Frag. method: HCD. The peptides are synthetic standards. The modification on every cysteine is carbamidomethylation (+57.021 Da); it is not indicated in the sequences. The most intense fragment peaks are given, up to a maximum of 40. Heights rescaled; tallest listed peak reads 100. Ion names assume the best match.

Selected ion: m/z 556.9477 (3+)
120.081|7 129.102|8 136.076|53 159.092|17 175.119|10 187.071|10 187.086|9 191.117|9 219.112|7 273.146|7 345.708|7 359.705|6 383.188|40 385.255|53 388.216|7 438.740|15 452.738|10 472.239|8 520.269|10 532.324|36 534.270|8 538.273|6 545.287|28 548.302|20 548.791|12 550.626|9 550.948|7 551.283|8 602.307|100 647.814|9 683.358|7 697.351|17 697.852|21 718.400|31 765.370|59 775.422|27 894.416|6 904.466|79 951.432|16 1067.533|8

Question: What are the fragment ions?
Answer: y1 +R 175.119, y3 +PL 385.255, y4 +C 545.287, y4++ 273.146, y5 +G 602.307, y6 +Y 765.370, y6++ 383.188, y7 +E 894.416, y8 +G 951.432, b4 532.324, b5 +W 718.400, b5++ 359.705, b6 +G 775.422, b6++ 388.216, b7 +E 904.466, b7++ 452.738, b8 +Y 1067.533, b8++ 534.270, b2-NH3++ 120.081, parent-H2O+++ 550.948, internal GE 187.071, Imm-Y 136.076, Imm-W 159.092, parent-H2O+++ iso1 551.283

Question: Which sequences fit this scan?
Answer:
* VRYIWGEYGCPLR - very strong, 99%